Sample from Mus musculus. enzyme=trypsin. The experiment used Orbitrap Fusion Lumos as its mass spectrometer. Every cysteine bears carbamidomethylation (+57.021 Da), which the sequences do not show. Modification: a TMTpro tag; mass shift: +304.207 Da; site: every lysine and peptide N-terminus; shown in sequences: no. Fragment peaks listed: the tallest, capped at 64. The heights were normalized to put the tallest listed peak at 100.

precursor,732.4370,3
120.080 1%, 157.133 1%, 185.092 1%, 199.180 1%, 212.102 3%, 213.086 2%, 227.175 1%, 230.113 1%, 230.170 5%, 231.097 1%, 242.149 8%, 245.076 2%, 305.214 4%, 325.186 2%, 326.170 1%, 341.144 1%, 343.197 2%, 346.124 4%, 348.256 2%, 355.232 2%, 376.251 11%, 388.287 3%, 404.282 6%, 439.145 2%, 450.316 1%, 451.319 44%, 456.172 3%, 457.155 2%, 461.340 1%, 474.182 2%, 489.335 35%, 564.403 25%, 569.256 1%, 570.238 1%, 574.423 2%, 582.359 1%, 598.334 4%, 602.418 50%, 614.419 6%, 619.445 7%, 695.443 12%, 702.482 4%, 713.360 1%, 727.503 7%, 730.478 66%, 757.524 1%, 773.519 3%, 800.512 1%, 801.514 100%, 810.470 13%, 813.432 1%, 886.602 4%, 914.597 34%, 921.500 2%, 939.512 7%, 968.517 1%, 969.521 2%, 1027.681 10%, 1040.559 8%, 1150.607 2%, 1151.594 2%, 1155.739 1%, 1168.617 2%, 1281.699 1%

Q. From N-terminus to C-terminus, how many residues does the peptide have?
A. The peptide has 14 residues.

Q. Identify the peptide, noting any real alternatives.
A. ALLQAILQTEDMLK [99%]

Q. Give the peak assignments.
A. 199.180 -> internal LL-CO; 212.102 -> internal QT-H2O; 213.086 -> internal TE-H2O; 227.175 -> internal LL; 230.113 -> internal QT; 231.097 -> internal TE; 242.149 -> internal LQ; 245.076 -> internal ED; 305.214 -> whole tag; 325.186 -> internal LQT-H2O; 343.197 -> internal LQT; 346.124 -> internal TED; 348.256 -> a(1); 355.232 -> internal LLQ; 376.251 -> b(1); 451.319 -> y(1); 461.340 -> a(2); 474.182 -> internal QTED; 489.335 -> b(2); 564.403 -> y(2); 574.423 -> a(3); 602.418 -> b(3); 695.443 -> y(3); 702.482 -> a(4); 730.478 -> b(4); 773.519 -> a(5); 801.514 -> b(5); 810.470 -> y(4); 886.602 -> a(6); 914.597 -> b(6); 921.500 -> y(5)-H2O; 939.512 -> y(5); 1027.681 -> b(7); 1040.559 -> y(6); 1150.607 -> y(7)-H2O; 1151.594 -> y(7)-NH3; 1155.739 -> b(8); 1168.617 -> y(7); 1281.699 -> y(8)

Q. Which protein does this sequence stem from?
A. Desmoplakin (Dsp, E9Q557), residues 784 to 797.

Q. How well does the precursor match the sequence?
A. With a calculated m/z of 732.4370, the error comes to 0.0 ppm.

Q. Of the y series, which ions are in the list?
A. y1, y2, y3, y4, y5, y6, y7 and y8.